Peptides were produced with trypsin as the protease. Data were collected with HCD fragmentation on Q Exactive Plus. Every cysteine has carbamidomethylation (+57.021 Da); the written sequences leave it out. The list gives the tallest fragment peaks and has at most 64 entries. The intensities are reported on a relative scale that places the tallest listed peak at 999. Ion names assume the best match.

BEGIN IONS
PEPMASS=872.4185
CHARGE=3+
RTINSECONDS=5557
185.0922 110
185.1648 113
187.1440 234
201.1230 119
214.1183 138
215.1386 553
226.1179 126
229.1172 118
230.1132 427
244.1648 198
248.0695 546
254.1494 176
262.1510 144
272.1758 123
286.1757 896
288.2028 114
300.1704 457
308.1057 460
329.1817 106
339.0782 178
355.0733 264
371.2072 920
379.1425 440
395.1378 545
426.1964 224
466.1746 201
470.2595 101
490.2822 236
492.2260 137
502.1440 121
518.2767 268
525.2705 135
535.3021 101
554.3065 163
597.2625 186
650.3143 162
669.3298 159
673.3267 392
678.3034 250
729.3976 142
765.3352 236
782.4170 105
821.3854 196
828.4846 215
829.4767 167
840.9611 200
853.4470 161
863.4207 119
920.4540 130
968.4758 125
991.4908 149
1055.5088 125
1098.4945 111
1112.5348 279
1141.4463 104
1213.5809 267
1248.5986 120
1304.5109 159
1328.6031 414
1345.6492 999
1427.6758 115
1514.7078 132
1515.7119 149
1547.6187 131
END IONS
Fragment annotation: 230.1132 -> b3, 288.2028 -> y2, 329.1817 -> b4, 426.1964 -> b5-17, 525.2705 -> b6-17, 554.3065 -> y4, 669.3298 -> y5, 782.4170 -> y6, 853.4470 -> y7, 968.4758 -> y8, 1055.5088 -> y9, 1112.5348 -> y10, 1213.5809 -> y11, 1248.5986 -> y24-18^2+, 1328.6031 -> y12, 1427.6758 -> y13, 1514.7078 -> y14, 1515.7119 -> y14 isotope
Ranked matches:
1. TGAVNVEIDTTSVDTGSDALDEHLR	very high, 99%
Modifications: none; Molecular formula: C107H175N31O45; Share of listed intensity explained: 22%; Cleavages seen: 14 of 24; Precursor neutral mass: 2614.234 Da; Stretches of unproven order: T1-A3, N5-T11, E22-H23, L24-R25